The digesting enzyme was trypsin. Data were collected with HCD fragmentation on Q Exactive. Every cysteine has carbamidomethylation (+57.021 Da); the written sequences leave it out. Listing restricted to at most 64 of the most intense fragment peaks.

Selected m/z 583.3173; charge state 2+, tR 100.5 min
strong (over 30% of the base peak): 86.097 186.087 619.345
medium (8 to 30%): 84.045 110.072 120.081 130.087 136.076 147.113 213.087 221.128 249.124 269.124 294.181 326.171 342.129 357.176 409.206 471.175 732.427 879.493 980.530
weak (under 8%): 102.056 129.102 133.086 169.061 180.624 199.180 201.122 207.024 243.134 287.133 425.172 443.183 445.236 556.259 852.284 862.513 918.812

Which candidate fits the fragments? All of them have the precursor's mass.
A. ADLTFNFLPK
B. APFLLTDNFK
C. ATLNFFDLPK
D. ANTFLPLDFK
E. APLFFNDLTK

D. Count the b and y ions that match: 1 for A, 2 for B, 2 for C, 9 for D and 1 for E.

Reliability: confident, 99%
What each peak is: {"147.113": "y1 +K", "294.181": "y2 +F", "409.206": "y3 +D", "619.345": "y5 +PL", "732.427": "y6 +L", "879.493": "y7 +F", "980.530": "y8 +T", "186.087": "b2 +AN", "287.133": "b3 +T", "129.102": "y1-H2O", "130.087": "y1-NH3", "169.061": "b2-NH3", "269.124": "b3-H2O", "221.128": "TF-CO internal", "249.124": "TF internal", "326.171": "PLD internal", "86.097": "immonium L/I", "120.081": "immonium F"}